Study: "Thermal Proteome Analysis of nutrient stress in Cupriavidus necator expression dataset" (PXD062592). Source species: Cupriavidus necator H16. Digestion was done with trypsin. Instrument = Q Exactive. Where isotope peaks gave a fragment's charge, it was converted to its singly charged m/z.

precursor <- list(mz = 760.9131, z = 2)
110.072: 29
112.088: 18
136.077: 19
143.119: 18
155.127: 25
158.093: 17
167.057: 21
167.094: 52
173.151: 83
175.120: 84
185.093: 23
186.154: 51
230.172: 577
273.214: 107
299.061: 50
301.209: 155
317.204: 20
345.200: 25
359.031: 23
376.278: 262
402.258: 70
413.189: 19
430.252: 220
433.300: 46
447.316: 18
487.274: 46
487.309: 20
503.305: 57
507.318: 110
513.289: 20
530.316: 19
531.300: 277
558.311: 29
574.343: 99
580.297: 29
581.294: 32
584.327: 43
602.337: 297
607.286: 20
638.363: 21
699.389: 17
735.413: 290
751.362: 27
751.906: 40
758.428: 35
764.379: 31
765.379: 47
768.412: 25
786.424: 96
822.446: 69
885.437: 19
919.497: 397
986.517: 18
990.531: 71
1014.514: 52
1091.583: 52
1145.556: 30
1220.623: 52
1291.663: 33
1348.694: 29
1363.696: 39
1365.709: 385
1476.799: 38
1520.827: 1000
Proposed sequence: (+229.16)-AETAPSPMMK(+229.16)
Assignment confidence: 0.99
Close rivals: -
Mods: a TMT 6/10/11-plex tag on the N-terminus and a TMT 6/10/11-plex tag on K10
Formula: C60[13C]8H115N13[15N]2O19S2
Theoretical neutral mass: 1519.8144 Da
Intensity explained: 76%
Bond coverage: 9 of 9
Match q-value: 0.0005
Protein match: Small ribosomal subunit protein bS6 (rpsF, Q0K9E5)
Protein positions: 95-104
Observed mass: 1519.812 Da
Order not fixed by the main ion series: none
Explained peaks: 185.09: PS internal | 230.17: cleaved tag | 273.21: a1 | 301.21: b1 | 376.28: y1 | 402.26: a2 | 413.19: PSPM internal | 430.25: b2 | 503.31: a3 | 507.32: y2 | 513.29: b3-H2O | 531.30: b3 | 574.34: a4 | 584.33: b4-H2O | 602.34: b4 | 638.36: y3 | 699.39: b5 | 735.41: y4 | 751.91: prec-H2O++ | 758.43: a6 | 768.41: b6-H2O | 786.42: b6 | 822.45: y5 | 919.50: y6 | 986.52: a8 | 990.53: y7 | 1014.51: b8 | 1091.58: y8 | 1145.56: b9 | 1220.62: y9 | 1520.83: prec